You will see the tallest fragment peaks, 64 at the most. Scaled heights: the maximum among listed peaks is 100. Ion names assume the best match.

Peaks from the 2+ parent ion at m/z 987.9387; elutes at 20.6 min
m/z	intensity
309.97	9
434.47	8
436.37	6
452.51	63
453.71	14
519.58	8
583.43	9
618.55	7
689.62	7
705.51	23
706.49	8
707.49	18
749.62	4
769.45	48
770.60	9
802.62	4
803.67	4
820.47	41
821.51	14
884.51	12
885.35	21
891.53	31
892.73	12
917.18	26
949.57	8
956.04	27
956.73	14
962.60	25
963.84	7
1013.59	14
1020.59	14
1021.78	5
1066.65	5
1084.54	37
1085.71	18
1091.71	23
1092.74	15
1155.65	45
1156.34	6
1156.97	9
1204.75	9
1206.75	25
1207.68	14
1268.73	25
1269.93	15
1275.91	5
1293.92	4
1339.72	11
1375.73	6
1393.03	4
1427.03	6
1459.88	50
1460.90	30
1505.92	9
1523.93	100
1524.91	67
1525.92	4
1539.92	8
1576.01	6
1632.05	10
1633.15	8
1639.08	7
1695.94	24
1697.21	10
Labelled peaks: y3 +C[Carbamidomethyl]TR at 436.37, y4 +M[Oxidation] at 583.43, y6 +SV at 769.45, y7 +D at 884.51, y8 +E at 1013.59, y9 +A at 1084.54, y10 +A at 1155.65, y11 +L at 1268.73, y12 +A at 1339.72, y14 +PS at 1523.93, y16 +GD at 1695.94, y17^2 +H at 917.18, b5 at 452.51, b8 +PSA at 707.49, b10 +LA at 891.53, b11 +A at 962.60, b12 +E at 1091.71, b13 +D at 1206.75, b14 +S at 1293.92, b16 +VM[Oxidation] at 1539.92, y9-18 at 1066.65, y14-18 at 1505.92, b5-18 at 434.47, b7-18 at 618.55, b8-18 at 689.62, b9-18 at 802.62, b15-17 at 1375.73, y6 isotope at 770.60, b10 isotope at 892.73, y9 isotope at 1085.71, b12 isotope at 1092.74, b13 isotope at 1207.68, y14 isotope at 1524.91
Suggested sequence: AAHGDPSALAAEDSVM[Oxidation]C[Carbamidomethyl]TR
Est. probability: 0.99
Next best: nothing close
Error: +2.9 ppm | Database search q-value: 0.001 | Organism: Streptomyces lividans | Order not shown by the fragments: G4-D5, P6-S7, C17-R19

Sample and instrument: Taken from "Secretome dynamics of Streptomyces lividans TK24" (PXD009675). Derived from Streptomyces lividans TK24. The study follows how the secreted proteome of Streptomyces lividans TK24 changes with growth medium and growth phase. Cultures were grown in minimal medium, minimal medium with casamino acids, nutrient broth or phage medium. Culture supernatants were sampled in mid-log, late-log and stationary phase, with biological replicates. The sample: strain: TK24; material: culture supernatant (secretome); medium: minimal medium; time: late-log exponential phase; method: in-solution digestion. Peptides were generated by digestion with trypsin. Fragmented by CID. MS2 resolution: low (0.5 m/z tolerance).